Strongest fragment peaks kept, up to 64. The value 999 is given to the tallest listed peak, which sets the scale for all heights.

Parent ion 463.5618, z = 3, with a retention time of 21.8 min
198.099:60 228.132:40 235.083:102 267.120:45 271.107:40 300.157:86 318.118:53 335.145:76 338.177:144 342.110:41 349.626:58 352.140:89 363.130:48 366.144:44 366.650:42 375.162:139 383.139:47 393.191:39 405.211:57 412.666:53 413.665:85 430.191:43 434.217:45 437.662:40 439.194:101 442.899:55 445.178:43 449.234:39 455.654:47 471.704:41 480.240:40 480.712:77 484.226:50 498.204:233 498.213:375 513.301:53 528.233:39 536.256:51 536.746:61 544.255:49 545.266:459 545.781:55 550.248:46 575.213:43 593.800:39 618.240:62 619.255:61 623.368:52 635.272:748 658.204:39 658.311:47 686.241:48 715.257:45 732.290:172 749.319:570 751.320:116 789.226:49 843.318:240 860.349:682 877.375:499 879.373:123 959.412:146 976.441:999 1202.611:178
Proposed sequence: GEILVQNHC[Carbamidomethyl]YR - confident
Monoisotopic mass: 1387.6667 Da | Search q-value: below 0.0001 | Organism: Caulobacter vibrioides | Order not shown by the fragments: G1-E2, C9-R11
Fragment ions: 228.132 = internal-VQ | 300.157 = b3 | 366.650 = y5-NH3 2+ | 375.162 = y5 2+ | 439.194 = y6 2+ | 498.213 = y3 | 545.266 = y8 2+ | 618.240 = y4-NH3 | 635.272 = y4 | 732.290 = y5-NH3 | 749.319 = y5 | 860.349 = y6-NH3 | 877.375 = y6 | 959.412 = y7-NH3 | 976.441 = y7 | 1202.611 = y9

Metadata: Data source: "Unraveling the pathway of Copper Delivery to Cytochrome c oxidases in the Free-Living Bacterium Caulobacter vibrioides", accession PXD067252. Sample source (organism): Caulobacter vibrioides NA1000. Recorded for this sample: strain: NA1000; material: whole cells. Proteolytic enzyme: trypsin. Data acquired on timsTOF Pro.